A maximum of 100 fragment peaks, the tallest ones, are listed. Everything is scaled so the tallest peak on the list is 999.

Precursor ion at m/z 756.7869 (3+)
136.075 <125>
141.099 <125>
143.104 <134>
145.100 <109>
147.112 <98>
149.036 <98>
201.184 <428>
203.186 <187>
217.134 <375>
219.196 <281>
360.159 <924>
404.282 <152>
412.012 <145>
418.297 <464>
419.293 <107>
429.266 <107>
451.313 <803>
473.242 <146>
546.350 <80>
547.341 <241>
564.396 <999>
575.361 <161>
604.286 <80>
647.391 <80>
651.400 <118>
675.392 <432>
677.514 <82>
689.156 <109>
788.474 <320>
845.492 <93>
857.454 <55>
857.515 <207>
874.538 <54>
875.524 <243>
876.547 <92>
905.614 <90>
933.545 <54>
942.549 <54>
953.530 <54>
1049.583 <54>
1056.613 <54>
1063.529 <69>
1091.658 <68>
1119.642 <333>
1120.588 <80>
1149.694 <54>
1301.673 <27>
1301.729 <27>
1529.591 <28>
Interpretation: (itraq8)-IEQLSPFPFDLLLK(itraq8) (confidence 99%)
Mass error: -0.1 ppm; Bond coverage: 9 of 13; Precursor neutral mass: 2267.339 Da; Residues whose order the peaks leave open: P6-F7, P8-F9, D10-L12
Assignments:
b1	418.30
y1	451.31
internal PFDL	473.24
b2	547.34
y2	564.40
y7++	575.36
a3	647.39
b3	675.39
b4	788.47
b5-H2O	857.52
b5	875.52
y5	905.61
b7	1119.64

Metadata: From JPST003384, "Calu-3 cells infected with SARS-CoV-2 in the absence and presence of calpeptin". The sample was prepared from Homo sapiens. The sample: strain: Calu-3; material: cells. The digesting enzyme was trypsin. Spectrometer: TripleTOF 5600.